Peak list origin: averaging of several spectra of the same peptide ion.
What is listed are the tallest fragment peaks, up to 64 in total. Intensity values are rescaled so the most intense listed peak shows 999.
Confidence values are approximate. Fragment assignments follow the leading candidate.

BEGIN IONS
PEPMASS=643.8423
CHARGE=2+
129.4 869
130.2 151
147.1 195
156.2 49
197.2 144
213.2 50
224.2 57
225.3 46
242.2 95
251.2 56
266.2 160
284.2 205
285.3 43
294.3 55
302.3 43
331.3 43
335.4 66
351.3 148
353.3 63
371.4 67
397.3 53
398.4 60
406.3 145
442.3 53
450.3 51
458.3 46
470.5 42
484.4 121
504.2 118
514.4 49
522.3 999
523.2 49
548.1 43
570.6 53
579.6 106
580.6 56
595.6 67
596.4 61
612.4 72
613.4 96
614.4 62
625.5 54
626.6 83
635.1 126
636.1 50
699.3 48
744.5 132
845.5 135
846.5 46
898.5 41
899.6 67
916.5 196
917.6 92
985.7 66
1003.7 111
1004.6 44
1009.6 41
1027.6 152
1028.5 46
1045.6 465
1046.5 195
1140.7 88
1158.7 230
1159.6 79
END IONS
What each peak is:
147.1: y(1)
284.2: y(2)
397.3: y(3)
484.4: y(4)
613.4: y(5)
744.5: y(6)
845.5: y(7)
916.5: y(8)
1045.6: y(9)
1158.7: y(10)
242.2: b(2)
371.4: b(3)
442.3: b(4)
1003.7: b(9)
1140.7: b(10)
266.2: y(2)-H2O
898.5: y(8)-H2O
899.6: y(8)-NH3
1027.6: y(9)-H2O
224.2: b(2)-H2O
353.3: b(3)-H2O
635.1: parent-H2O++
846.5: y(7) iso1
917.6: y(8) iso1
1004.6: b(9) iso1
1046.5: y(9) iso1
1159.6: y(10) iso1
Ranking:
#1 KIEATMESLHK, probability 99%
Modifications: none
Calculated monoisotopic mass: 1285.6700 Da
Bond coverage: 10 of 10

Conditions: Organism(s): Zea mays. Which fragmentation method? HCD. Fragment m/z values are accurate only to about 0.5.